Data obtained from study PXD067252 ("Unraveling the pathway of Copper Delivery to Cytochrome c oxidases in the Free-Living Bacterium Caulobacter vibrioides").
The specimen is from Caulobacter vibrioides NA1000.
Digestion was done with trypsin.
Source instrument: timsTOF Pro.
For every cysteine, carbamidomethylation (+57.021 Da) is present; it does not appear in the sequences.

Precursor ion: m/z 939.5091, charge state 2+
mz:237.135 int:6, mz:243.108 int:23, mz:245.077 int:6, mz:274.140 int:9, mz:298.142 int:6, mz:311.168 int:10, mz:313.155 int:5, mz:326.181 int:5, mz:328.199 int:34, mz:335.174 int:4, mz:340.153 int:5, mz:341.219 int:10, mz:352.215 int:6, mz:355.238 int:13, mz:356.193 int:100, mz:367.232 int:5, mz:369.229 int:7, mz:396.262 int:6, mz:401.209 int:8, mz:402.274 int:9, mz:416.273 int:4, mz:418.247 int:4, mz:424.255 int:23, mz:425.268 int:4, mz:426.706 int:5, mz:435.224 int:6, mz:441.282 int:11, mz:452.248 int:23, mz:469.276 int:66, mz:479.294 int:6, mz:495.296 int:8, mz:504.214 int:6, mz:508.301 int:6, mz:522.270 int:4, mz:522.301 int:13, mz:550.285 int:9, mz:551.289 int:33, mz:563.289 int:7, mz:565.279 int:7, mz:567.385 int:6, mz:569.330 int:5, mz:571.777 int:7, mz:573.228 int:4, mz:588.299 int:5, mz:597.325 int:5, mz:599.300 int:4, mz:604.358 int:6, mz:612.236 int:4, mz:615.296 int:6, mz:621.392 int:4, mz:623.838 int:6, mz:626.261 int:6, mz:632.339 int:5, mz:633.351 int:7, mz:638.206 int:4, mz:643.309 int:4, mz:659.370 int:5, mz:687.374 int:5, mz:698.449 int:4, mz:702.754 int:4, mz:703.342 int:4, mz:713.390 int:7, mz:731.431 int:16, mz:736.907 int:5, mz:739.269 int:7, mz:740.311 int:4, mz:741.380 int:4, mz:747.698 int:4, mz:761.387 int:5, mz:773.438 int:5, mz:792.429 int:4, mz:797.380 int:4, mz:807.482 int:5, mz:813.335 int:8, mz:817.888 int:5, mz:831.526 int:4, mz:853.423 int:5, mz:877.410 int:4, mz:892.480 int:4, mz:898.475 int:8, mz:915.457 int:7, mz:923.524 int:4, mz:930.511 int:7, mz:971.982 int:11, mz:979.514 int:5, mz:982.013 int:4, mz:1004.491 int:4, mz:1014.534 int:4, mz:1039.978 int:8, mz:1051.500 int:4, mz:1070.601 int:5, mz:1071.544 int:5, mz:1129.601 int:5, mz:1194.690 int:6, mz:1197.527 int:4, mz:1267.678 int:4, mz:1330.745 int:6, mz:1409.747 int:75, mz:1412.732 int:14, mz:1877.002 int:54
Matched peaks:
| m/z | ion |
|---|---|
| 243.108 | b(3) |
| 328.199 | a(4) |
| 340.153 | y(3) |
| 341.219 | internal NLI |
| 356.193 | b(4) |
| 435.224 | y(4)-H2O |
| 441.282 | a(5) |
| 452.248 | b(5)-NH3 |
| 469.276 | b(5) |
| 495.296 | internal PLQGV |
| 550.285 | y(5) |
| 713.390 | b(14)^2+ |
| 807.482 | b(8) |
| 915.457 | y(8) |
| 930.511 | parent-H2O^2+ |
| 1014.534 | y(9) |
| 1071.544 | y(10) |
| 1409.747 | y(13) |
Top hit: GANLIPLQGVHVEPIGTY
Confidence: 99%
Modifications: none; Chemical formula: C86H136N22O25; Error: -0.6 ppm; Intensity explained: 42%; Bonds covered: 9 of 17; From protein: Lipoprotein (CCNA_02747, A0A0H3CD03); Location: 101-118; Organism: Caulobacter vibrioides; Observed mass: 1877.004 Da; Cleavage: one end was not made by the enzyme; Stretches of unproven order: G1-N3, P6-Q8, H11-E13, G16-Y18